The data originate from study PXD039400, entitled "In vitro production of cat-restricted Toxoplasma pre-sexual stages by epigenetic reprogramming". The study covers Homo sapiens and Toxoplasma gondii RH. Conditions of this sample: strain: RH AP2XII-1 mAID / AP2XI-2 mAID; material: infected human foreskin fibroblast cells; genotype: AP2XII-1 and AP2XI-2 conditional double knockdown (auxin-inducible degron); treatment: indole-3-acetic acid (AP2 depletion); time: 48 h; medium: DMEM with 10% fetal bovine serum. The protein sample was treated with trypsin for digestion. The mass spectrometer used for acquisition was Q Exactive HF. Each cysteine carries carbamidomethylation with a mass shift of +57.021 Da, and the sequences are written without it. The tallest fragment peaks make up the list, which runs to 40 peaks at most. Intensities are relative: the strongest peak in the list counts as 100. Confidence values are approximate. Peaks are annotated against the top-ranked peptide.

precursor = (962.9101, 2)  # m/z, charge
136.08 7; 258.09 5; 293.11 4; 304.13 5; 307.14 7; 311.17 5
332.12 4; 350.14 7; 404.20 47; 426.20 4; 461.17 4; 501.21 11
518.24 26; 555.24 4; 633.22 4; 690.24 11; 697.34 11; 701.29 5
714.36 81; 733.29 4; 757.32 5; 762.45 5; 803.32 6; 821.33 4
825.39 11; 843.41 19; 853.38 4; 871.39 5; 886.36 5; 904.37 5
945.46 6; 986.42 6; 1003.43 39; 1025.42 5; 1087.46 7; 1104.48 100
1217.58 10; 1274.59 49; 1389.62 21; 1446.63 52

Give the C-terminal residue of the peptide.
That is lysine (K).

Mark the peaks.
- 136.08: Y immonium
- 258.09: int(PC)
- 293.11: int(YE)
- 307.14: y2
- 311.17: int(PVN)
- 332.12: b3-H2O
- 350.14: b3
- 404.20: y3
- 461.17: b4-H2O
- 501.21: y4-NH3
- 518.24: y4
- 633.22: b6-H2O
- 690.24: b7-H2O
- 697.34: y6-NH3
- 714.36: y6
- 803.32: b8-H2O
- 821.33: b8
- 825.39: y7-H2O
- 843.41: y7
- 904.37: b9-H2O
- 986.42: y8-NH3
- 1003.43: y8
- 1087.46: y9-NH3
- 1104.48: y9
- 1274.59: y11
- 1389.62: y12
- 1446.63: y13

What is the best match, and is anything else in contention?
EGYEGDGLTCEPVNPCK, probability 99%

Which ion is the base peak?
You are looking at y9 at m/z 1104.48, which corresponds to the last 9 residues (TCEPVNPCK), charge 1+.

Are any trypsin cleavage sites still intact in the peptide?
None were missed.

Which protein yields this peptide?
Microneme protein MIC12 (BN1205_109190, B9QP44, Toxoplasma gondii), residues 209 to 225.